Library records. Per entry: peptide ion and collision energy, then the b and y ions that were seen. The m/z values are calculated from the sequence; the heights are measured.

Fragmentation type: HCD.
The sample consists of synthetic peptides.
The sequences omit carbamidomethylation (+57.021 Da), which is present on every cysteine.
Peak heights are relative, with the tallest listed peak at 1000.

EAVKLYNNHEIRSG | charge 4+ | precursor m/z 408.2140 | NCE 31
    163.071 (rel. 66) y_2
    201.087 (rel. 48) b_2
    319.172 (rel. 147) y_3
    349.683 (rel. 322) y_6++
    406.704 (rel. 277) y_7++
    432.257 (rel. 492) y_4
    444.234 (rel. 283) y_11+++
    463.726 (rel. 913) y_8++
    477.256 (rel. 134) y_12+++
    500.935 (rel. 68) y_13+++
    545.257 (rel. 1000) y_9++
    561.299 (rel. 639) y_5
    601.799 (rel. 733) y_10++
    665.847 (rel. 298) y_11++
    698.358 (rel. 257) y_6
    812.401 (rel. 141) y_7
    926.444 (rel. 71) y_8

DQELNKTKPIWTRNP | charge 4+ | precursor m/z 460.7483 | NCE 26
    116.071 (rel. 444) y_1
    244.093 (rel. 270) b_2
    244.135 (rel. 73) y_4++
    337.174 (rel. 58) y_5++
    373.135 (rel. 79) b_3
    386.215 (rel. 213) y_3
    442.243 (rel. 300) y_7++
    487.262 (rel. 1000) y_4
    489.953 (rel. 221) y_12+++
    532.967 (rel. 885) y_13+++
    556.814 (rel. 72) y_9++
    575.653 (rel. 292) y_14+++
    673.342 (rel. 444) y_5
    829.405 (rel. 63) b_7
    883.478 (rel. 95) y_7

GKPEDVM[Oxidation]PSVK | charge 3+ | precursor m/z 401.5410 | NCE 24
    147.113 (rel. 132) y_1
    186.124 (rel. 237) b_2
    215.637 (rel. 86) y_4++
    246.181 (rel. 107) y_2
    264.127 (rel. 23) b_5++
    289.154 (rel. 61) y_5++
    313.661 (rel. 24) b_6++
    333.213 (rel. 71) y_3
    338.689 (rel. 29) y_6++
    387.179 (rel. 40) b_7++
    396.202 (rel. 15) y_7++
    412.219 (rel. 32) b_4
    430.266 (rel. 1000) y_4
    509.250 (rel. 166) y_9++
    527.246 (rel. 304) b_5
    573.297 (rel. 31) y_10++
    577.301 (rel. 211) y_5
    626.314 (rel. 429) b_6
    773.350 (rel. 22) b_7
    791.397 (rel. 43) y_7
    920.439 (rel. 33) y_8

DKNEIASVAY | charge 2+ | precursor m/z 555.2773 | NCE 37
    182.081 (rel. 1000) y_1
    244.129 (rel. 51) b_2
    253.118 (rel. 403) y_2
    300.653 (rel. 12) b_5++
    336.172 (rel. 8) b_6++
    352.187 (rel. 9) y_3
    358.172 (rel. 54) b_3
    379.688 (rel. 23) b_7++
    487.215 (rel. 164) b_4
    600.299 (rel. 90) b_5
    671.336 (rel. 107) b_6
    752.383 (rel. 10) y_7
    758.368 (rel. 158) b_7
    857.436 (rel. 47) b_8

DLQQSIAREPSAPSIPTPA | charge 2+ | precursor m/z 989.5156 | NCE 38
    187.108 (rel. 1000) y_2
    229.118 (rel. 31) b_2
    288.155 (rel. 46) y_3
    357.177 (rel. 35) b_3
    385.208 (rel. 78) y_4
    485.235 (rel. 17) b_4
    498.292 (rel. 6) y_5
    521.270 (rel. 2) b_9++
    572.267 (rel. 20) b_5
    585.324 (rel. 1) y_6
    613.312 (rel. 1) b_11++
    648.831 (rel. 1) b_12++
    682.377 (rel. 7) y_7
    685.352 (rel. 6) b_6
    753.414 (rel. 1) y_8
    756.389 (rel. 5) b_7
    896.465 (rel. 1) b_17++
    912.490 (rel. 30) b_8
    1041.532 (rel. 37) b_9
    1138.585 (rel. 3) b_10
    1222.643 (rel. 9) y_12
    1225.617 (rel. 17) b_11
    1293.680 (rel. 14) y_13
    1296.654 (rel. 46) b_12
    1393.707 (rel. 3) b_13
    1406.764 (rel. 4) y_14
    1480.739 (rel. 38) b_14
    1493.796 (rel. 5) y_15
    1593.823 (rel. 17) b_15
    1621.854 (rel. 2) y_16
    1791.924 (rel. 3) b_17